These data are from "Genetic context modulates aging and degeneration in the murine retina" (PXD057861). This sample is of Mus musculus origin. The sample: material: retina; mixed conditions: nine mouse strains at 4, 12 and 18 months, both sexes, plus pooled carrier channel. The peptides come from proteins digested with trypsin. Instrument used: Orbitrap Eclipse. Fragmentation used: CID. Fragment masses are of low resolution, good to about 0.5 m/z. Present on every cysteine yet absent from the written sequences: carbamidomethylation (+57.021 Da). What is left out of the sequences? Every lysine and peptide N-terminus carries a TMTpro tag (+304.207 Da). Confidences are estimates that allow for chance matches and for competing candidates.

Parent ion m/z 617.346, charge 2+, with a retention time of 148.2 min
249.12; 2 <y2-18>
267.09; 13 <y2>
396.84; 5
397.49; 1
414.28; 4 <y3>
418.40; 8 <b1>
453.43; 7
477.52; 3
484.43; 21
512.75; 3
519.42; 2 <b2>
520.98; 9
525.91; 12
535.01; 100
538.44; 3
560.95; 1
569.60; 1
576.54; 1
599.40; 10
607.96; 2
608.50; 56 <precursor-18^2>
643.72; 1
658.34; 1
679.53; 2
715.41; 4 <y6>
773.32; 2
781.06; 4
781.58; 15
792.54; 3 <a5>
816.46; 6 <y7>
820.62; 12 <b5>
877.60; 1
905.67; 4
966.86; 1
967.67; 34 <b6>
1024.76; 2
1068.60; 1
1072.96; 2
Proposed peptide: LTGPFFTF [99%]
Mods: only the fixed ones; Calculated mass: 1232.6766 Da; Intensity explained: 40%; Bond coverage: 4 of 7; Neutral mass: 1232.677 Da; Residues the ladder does not order: G3-F5, T7-F8